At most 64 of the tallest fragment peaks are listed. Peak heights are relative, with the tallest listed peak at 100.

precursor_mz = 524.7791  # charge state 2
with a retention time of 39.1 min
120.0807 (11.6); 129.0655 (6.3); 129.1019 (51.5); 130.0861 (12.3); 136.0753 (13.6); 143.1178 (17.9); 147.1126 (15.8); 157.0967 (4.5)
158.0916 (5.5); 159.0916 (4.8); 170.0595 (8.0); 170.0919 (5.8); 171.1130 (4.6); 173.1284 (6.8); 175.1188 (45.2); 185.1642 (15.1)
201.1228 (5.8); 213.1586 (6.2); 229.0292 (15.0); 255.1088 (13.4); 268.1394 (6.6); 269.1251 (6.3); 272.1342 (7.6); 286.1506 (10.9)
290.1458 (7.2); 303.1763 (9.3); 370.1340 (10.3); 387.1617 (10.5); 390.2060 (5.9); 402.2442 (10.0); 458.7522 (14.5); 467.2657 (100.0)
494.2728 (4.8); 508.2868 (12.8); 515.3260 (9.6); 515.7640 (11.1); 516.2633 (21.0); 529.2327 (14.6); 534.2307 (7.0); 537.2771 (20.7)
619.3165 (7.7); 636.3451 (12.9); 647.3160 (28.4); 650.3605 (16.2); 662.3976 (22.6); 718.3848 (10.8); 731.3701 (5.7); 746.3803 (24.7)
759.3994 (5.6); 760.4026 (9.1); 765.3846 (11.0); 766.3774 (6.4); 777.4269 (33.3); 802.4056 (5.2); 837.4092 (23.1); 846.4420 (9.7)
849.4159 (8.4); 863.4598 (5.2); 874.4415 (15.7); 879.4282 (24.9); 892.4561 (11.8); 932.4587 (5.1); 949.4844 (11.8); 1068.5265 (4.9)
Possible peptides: {"DRDFLVQR": "confident, 99%"}
Modified residues: none | Elemental formula: C45H73N15O14 | Calculated mass: 1047.5461 Da | Precursor error: -2.4 ppm | Matched intensity: 53% | Bond coverage: 7 of 7 | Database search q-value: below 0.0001 | Order not fixed by the main ion series: none
Ions assigned: 467.2657 [y7++] | 175.1188 [y1] | 777.4269 [y6] | 647.3160 [b5] | 746.3803 [b6] | 662.3976 [y5] | 516.2633 [p-NH3++] | 874.4415 [b7] | 185.1642 [internal LV-CO] | 458.7522 [y7-NH3++] | 255.1088 [b2-NH3] | 120.0807 [F immonium] | 286.1506 [y2-NH3] | 718.3848 [a6] | 387.1617 [b3] | 370.1340 [b3-NH3] | 402.2442 [y3] | 846.4420 [a7] | 515.3260 [y4] | 303.1763 [y2] | 760.4026 [y6-NH3] | 619.3165 [a5] | 272.1342 [b2] | 534.2307 [b4] | 213.1586 [internal LV] | 158.0916 [y1-NH3]

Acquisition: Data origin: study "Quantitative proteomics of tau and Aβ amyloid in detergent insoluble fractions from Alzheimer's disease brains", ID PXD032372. Sample source (organism): Homo sapiens. Sample details: material: frontal cortex; clinical group: Alzheimer's disease. Digestion enzyme: trypsin. The instrument was Orbitrap Eclipse, and the fragmentation method was HCD.